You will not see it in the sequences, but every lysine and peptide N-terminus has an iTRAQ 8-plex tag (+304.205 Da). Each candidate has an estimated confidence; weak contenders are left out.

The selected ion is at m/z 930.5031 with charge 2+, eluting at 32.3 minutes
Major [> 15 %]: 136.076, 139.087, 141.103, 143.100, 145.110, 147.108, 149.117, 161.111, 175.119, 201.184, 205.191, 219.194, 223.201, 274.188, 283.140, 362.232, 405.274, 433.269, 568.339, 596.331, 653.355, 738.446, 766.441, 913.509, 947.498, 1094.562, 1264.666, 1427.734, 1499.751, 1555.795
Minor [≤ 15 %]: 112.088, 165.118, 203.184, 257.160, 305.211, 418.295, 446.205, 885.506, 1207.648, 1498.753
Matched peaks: {"y1": 175.12, "y2": 274.19, "y8": 947.50, "y9": 1094.56, "y10": 1207.65, "y11": 1264.67, "y12": 1427.73, "b1": 362.23, "b2": 433.27, "b3": 596.33, "b4": 653.36, "b5": 766.44, "b6": 913.51, "y2-17": 257.16, "a2": 405.27, "a3": 568.34, "a5": 738.45, "int(PAN)": 283.14, "int(PANY)": 446.21, "imm(R-17)": 112.09, "imm(Y)": 136.08, "cleaved tag": 305.21}
Possible sequences:
* GAYGLFPANYVEVR, very strong, 99%
Modified residues: only the fixed ones; Calculated mass: 1858.9884 Da; Mass error: +1.7 ppm; Share of listed intensity explained: 61%; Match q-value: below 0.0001; From protein: Cortactin (A0A3Q1FUY5); Position in protein: 442-455; Species: Acanthochromis polyacanthus; Precursor neutral mass: 1858.992 Da

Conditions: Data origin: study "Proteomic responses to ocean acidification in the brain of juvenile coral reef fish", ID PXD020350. Species sampled: Acanthochromis polyacanthus. The sample: material: whole brain; time: juvenile, 5 weeks old; extract: protein, tryptic peptides, SCX fractionated; mixed channels: control and elevated CO2 (short-term, long-term, inter-generational) for sensitive and tolerant parental phenotypes. Protease: trypsin. The mass spectrometer was Q Exactive HF.